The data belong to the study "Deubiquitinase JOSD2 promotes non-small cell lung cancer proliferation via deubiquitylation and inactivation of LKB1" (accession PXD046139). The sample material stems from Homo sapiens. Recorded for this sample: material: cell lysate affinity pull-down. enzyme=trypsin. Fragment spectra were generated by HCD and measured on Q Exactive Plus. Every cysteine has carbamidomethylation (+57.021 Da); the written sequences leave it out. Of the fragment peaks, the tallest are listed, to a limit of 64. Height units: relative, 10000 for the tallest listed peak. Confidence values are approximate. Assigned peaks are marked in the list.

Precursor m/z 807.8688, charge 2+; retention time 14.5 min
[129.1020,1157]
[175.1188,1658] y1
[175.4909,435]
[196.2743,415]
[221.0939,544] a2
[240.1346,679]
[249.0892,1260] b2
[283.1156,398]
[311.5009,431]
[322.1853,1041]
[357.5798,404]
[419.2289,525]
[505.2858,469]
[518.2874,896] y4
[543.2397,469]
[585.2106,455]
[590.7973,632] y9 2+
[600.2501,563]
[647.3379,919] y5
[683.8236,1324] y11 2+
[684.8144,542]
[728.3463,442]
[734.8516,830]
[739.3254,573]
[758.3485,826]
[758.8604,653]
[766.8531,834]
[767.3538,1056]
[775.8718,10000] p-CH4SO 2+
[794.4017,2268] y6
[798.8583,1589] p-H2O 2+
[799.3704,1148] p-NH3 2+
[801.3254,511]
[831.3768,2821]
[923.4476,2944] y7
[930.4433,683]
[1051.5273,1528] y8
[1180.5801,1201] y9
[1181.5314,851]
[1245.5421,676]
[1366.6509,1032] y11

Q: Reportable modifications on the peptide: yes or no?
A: Yes, this peptide carries oxidation on M1.

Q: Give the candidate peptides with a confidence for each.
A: M[+15.9949]TGEEKEFETIER
Assignment confidence: secure
Lower-ranked matches: -